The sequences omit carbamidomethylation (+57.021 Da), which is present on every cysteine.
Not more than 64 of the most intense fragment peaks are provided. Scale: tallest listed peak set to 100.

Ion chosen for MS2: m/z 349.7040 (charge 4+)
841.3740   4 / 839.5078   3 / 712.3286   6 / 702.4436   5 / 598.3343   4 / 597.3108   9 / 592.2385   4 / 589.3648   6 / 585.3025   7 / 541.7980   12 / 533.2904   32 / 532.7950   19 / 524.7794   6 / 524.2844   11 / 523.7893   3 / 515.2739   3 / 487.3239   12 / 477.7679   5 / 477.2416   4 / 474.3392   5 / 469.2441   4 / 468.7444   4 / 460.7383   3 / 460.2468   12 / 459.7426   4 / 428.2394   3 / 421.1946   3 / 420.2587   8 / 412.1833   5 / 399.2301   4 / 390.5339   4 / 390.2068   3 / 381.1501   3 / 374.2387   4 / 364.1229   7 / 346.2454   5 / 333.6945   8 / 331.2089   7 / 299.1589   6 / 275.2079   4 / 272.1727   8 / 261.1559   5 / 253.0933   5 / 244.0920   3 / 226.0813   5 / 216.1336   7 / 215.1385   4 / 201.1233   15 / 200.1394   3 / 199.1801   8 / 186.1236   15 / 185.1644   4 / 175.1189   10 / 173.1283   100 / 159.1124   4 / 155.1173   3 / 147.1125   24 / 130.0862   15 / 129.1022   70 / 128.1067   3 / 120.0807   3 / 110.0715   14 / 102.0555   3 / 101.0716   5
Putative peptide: ISLQDHLDKAKK (0.99)
Modified residues: none
Calculated mass: 1394.7882 Da
Error: -0.9 ppm
Cleavages seen: 11 of 11
Organism: Homo sapiens
Explained peaks: 101.0716 Q immonium; 110.0715 H immonium; 129.1022 y1-H2O+; 130.0862 y1-NH3+; 147.1125 y1+; 173.1283 a2+; 200.1394 internal KA; 201.1233 b2+; 244.0920 internal QD; 253.0933 internal DH; 275.2079 y2+; 346.2454 y3+; 381.1501 internal QDH; 399.2301 y10+++; 420.2587 y7++; 428.2394 y11+++; 474.3392 y4+; 477.7679 y8++; 532.7950 y9-H2O++; 533.2904 y9-NH3++; 541.7980 y9++; 589.3648 y5+; 598.3343 y10++; 702.4436 y6+; 839.5078 y7+

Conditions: The sample was prepared from Homo sapiens. The sample: material: ejaculated spermatozoa. Cleaved with trypsin. The method of fragmentation was HCD.